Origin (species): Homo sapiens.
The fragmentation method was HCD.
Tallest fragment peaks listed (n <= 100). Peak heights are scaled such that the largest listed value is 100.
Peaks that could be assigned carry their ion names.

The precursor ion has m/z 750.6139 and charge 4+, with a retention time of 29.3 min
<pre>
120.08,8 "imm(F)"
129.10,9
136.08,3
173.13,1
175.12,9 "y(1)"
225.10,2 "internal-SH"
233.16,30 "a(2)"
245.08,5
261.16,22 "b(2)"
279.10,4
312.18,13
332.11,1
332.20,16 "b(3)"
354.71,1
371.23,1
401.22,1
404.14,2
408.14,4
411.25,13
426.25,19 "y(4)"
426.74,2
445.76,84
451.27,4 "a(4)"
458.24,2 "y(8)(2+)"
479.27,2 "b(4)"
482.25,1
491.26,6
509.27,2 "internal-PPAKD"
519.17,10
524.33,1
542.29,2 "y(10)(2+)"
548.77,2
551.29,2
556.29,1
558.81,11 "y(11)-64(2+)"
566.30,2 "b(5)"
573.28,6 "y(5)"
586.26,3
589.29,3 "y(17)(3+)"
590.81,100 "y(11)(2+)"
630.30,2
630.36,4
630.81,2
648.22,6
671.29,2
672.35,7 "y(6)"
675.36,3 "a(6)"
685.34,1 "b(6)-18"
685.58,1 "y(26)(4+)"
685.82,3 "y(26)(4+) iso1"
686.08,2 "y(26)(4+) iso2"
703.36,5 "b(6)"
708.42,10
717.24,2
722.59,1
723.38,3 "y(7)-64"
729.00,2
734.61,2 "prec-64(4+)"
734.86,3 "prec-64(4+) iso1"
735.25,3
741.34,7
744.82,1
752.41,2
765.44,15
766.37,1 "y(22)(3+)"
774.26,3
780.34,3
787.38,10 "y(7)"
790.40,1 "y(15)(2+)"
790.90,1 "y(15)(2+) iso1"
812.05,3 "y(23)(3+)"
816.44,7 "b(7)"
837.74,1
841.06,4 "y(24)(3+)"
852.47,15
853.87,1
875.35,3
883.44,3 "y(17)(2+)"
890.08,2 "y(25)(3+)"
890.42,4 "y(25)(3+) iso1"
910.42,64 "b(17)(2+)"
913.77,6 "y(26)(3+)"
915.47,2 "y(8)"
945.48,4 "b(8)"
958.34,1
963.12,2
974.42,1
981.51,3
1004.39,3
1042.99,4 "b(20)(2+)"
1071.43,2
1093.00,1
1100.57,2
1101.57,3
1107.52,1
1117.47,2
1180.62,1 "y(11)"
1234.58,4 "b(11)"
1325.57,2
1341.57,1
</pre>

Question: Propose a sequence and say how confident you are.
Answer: LFAFSHLESSDGEAGRDPPAKDVM[+15.9949]PGPR, very strong